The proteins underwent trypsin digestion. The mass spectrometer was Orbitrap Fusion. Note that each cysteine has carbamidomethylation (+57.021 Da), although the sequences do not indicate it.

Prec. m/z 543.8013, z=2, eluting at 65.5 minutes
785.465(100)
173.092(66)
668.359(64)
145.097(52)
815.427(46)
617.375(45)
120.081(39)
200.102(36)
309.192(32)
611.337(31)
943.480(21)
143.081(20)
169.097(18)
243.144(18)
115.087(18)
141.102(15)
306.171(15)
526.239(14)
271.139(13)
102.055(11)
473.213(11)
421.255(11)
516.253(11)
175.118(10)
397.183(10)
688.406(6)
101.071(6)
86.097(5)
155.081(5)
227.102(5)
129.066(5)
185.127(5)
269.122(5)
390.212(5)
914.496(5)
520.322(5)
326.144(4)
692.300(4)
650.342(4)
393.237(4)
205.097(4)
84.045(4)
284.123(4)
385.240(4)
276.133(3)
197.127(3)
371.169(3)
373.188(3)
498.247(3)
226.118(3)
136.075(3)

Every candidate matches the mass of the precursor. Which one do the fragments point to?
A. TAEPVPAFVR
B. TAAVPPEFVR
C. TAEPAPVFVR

Option: C; peptide: TAEPAPVFVR.

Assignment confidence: confident, 99%
Peaks accounted for:
84.045: imm E-18
102.055: imm E
120.081: imm F
141.102: int(PA-28)
145.097: a2
155.081: b2-18
169.097: int(PA)
173.092: b2
175.118: y1
197.127: int(PV)
227.102: int(EP)
284.123: b3-18
309.192: y5(2+)
393.237: y7(2+)
421.255: y3
520.322: y4
617.375: y5
688.406: y6
785.465: y7
914.496: y8